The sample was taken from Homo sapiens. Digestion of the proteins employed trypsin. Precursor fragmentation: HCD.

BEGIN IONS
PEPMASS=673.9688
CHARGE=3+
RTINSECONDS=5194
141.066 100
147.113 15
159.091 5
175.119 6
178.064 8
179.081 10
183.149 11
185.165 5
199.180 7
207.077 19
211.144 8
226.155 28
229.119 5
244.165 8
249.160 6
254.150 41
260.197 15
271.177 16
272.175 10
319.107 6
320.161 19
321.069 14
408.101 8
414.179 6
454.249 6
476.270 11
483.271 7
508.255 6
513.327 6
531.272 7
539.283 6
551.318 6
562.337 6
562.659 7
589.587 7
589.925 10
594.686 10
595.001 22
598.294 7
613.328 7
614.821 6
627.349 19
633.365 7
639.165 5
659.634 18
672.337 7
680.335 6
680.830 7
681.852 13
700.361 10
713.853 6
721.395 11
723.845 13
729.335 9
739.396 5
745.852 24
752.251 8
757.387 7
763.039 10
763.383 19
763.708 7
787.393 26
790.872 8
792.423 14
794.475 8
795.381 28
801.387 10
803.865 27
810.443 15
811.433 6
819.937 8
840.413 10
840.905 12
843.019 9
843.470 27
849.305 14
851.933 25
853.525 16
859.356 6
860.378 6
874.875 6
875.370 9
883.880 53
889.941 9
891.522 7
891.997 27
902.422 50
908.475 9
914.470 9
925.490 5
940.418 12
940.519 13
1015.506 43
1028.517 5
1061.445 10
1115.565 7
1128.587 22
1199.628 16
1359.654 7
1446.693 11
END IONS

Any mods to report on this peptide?
Yes, namely carbamylation on the N-terminus, carbamidomethylation on C3, carbamidomethylation on C4 and carbamidomethylation on C6.

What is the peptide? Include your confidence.
* (+43.01)-PLC(+57.02)C(+57.02)SC(+57.02)ALLDSSHSELK (0.99)

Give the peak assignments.
b1 at 141.066 | y15^2 at 883.880 | y8 at 902.422 | y9 at 1015.506 | b2 at 254.150 | a2 at 226.155 | y14^2 at 803.865 | y7 at 787.393 | y10 at 1128.587 | y11 at 1199.628 | y1 at 147.113 | y2 at 260.197 | C(+57.02)C(+57.02) internal at 321.069 | y13^2 at 723.845 | y16^2 at 940.418 | y13 at 1446.693 | y4 at 476.270 | y6 at 700.361 | y15^3 iso1 at 589.925 | y15-NH3^2 at 875.370 | C(+57.02)C(+57.02)S internal at 408.101 | y5 at 613.328 | y15^3 at 589.587 | y12 at 1359.654 | y12^2 at 680.335 | y15-H2O^2 at 874.875 | b3 at 414.179 | y9^2 at 508.255 | SC(+57.02)A internal at 319.107 | LD internal at 229.119